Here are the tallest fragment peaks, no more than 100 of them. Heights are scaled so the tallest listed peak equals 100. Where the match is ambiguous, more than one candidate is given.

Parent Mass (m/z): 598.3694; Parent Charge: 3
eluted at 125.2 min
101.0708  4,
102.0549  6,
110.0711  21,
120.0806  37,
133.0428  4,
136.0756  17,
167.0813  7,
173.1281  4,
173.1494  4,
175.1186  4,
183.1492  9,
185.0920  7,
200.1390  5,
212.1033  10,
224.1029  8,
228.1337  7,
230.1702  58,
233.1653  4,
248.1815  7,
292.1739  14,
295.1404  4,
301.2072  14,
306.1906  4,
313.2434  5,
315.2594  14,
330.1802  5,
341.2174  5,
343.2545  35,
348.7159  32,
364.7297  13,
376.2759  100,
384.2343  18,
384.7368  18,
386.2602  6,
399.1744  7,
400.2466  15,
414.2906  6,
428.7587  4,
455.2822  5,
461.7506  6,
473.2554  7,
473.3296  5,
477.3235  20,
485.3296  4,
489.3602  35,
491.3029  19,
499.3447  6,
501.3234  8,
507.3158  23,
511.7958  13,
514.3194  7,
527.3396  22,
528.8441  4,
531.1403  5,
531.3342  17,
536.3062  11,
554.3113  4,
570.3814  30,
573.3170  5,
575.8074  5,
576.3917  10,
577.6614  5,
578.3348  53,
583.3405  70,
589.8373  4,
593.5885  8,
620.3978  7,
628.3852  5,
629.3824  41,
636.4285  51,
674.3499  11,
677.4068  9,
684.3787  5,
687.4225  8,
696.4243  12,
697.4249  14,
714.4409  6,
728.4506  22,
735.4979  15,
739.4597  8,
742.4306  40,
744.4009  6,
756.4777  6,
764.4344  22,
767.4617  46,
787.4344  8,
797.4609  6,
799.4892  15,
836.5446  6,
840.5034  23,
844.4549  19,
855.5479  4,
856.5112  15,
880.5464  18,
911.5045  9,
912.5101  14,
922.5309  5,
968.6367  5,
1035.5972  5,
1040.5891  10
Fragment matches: {"y_1+ +K(tmt)": 376.28, "y_2+ +L": 489.36, "y_3+ +F": 636.43, "y_4+ +V": 735.50, "y_5+ +T": 836.54, "b_1+ +(tmt)-A": 301.21, "b_2+ +L": 414.29, "b_3+ +S": 501.32, "b_4+ +Q": 629.38, "b_5+ +V": 728.45, "b_6+ +A": 799.49, "b_7+ +G": 856.51, "b_9-H2O+": 1040.59, "a_3+": 473.33, "VAG internal": 228.13, "Imm-Q": 101.07, "Imm-F": 120.08, "intact tag": 230.17}
Leading candidate: (tmt)-ALSQVAGTTVFLK(tmt) [confident, 99%]
Modified residues: a TMT 6/10/11-plex tag on the N-terminus and a TMT 6/10/11-plex tag on K13 | Chemical formula: C77[13C]8H143N17[15N]2O22 | Theoretical neutral mass: 1792.0864 Da | Intensity explained: 31% | From protein: L-serine deaminase (SDSL, A0ABI7XTK5) | Protein positions: 25-37 | Protein's organism: Felis catus | Residues the ladder does not order: none

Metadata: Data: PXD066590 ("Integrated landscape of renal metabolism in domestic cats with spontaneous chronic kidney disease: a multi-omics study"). The biological source of the sample is Felis catus. Experimental condition: material: kidney medulla. Proteins were cut into peptides with trypsin. Which instrument? Orbitrap Fusion Lumos.